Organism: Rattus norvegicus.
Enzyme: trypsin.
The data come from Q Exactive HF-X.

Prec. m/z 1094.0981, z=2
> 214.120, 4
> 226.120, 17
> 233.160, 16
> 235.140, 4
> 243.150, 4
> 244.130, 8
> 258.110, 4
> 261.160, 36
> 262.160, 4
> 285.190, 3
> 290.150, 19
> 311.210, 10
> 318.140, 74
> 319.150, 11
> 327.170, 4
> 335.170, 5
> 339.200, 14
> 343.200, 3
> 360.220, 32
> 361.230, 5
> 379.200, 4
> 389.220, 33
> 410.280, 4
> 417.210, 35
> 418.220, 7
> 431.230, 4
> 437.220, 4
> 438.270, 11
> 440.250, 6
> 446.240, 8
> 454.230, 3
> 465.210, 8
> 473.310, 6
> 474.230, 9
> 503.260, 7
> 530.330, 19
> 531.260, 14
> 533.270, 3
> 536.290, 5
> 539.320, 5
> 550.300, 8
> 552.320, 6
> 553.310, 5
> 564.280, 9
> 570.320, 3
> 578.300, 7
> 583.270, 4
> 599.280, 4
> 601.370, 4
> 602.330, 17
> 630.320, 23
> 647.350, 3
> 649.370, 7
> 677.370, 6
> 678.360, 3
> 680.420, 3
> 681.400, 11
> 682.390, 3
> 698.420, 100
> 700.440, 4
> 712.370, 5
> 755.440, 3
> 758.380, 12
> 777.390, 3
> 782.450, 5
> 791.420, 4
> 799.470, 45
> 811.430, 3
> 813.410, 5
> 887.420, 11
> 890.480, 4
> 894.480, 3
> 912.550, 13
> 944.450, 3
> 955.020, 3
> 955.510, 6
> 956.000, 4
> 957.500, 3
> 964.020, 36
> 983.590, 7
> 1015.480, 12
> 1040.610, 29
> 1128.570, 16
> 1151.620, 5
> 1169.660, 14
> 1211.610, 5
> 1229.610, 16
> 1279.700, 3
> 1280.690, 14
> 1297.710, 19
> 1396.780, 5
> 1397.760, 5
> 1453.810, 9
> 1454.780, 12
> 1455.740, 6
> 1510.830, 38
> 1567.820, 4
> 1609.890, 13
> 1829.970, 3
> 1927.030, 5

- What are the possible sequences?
  FLPGYVGGVQEGAITPAGIVNK
Confidence: confident, 99%

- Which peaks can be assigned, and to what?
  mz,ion
360.22,y3
473.31,y4
530.33,y5
601.37,y6
698.42,y7
799.47,y8
912.55,y9
983.59,y10
1040.61,y11
1169.66,y12
1297.71,y13
649.37,y13²⁺
1396.78,y14
1453.81,y15
1510.83,y16
1609.89,y17
1829.97,y19
964.02,y20²⁺
261.16,b2
578.30,b5
677.37,b6
791.42,b8
890.48,b9
1927.03,b20
244.13,y2-NH3
343.20,y3-NH3
681.40,y7-NH3
782.45,y8-NH3
1279.70,y13-H2O
1280.69,y13-NH3
955.02,y20-H2O²⁺
955.51,y20-NH3²⁺
243.15,b2-H2O
550.30,a5
214.12,VN internal
226.12,PAG internal
258.11,QE internal
431.23,LPGY internal
438.27,PAGIV internal
531.26,PGYVGG internal

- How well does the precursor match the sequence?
  Theoretical m/z 1094.0941; mass error +3.7 ppm.